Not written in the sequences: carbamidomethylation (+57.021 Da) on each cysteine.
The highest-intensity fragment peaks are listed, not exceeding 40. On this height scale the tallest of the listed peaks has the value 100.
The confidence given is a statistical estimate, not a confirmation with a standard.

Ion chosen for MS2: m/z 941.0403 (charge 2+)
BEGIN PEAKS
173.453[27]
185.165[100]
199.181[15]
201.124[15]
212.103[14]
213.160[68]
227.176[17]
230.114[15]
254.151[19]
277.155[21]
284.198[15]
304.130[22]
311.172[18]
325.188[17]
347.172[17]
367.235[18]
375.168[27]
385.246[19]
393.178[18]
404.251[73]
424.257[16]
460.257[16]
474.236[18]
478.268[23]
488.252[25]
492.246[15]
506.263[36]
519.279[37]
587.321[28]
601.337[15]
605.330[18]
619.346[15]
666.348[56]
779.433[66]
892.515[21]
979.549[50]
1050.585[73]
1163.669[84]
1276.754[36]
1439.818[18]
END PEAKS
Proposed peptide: IVAGTYIIASILFDGSIK
Confidence in the match: firm
Other contenders: none
PTMs: none
Elemental formula: C89H145N19O25
Monoisotopic mass: 1880.0659 Da
Precursor mass error: +0.1 ppm
Bond coverage: 12 of 17
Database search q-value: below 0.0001
Organism: Fusobacterium nucleatum
Precursor neutral mass: 1880.066 Da
Stretches of unproven order: I1-V2, G4-T5, G15-K18
Identified fragments: 185.165 = a2, 199.181 = int. II-CO, 201.124 = int. SI, 212.103 = int. AGT-H2O, 213.160 = b2, 227.176 = int. II, 230.114 = int. AGT, 277.155 = int. YI, 284.198 = b3, 385.246 = int. IIAS, 393.178 = int. AGTY, 404.251 = y4, 424.257 = b5-H2O, 519.279 = y5, 587.321 = b6-H2O, 605.330 = b6, 666.348 = y6, 779.433 = y7, 892.515 = y8, 979.549 = y9, 1050.585 = y10, 1163.669 = y11, 1276.754 = y12, 1439.818 = y13

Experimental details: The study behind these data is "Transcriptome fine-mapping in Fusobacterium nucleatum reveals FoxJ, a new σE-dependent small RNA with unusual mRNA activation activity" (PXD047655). Derived from Fusobacterium nucleatum subsp. nucleatum ATCC 23726. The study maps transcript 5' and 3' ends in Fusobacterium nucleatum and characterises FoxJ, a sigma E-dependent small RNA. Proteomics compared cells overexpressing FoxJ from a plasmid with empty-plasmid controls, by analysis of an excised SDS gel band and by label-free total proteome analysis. Sample details: strain: ATCC 23726; material: cells; genome: NZ_CP028109.1. Proteolytic enzyme: trypsin. Acquisition details: instrument Orbitrap Fusion, fragmentation HCD.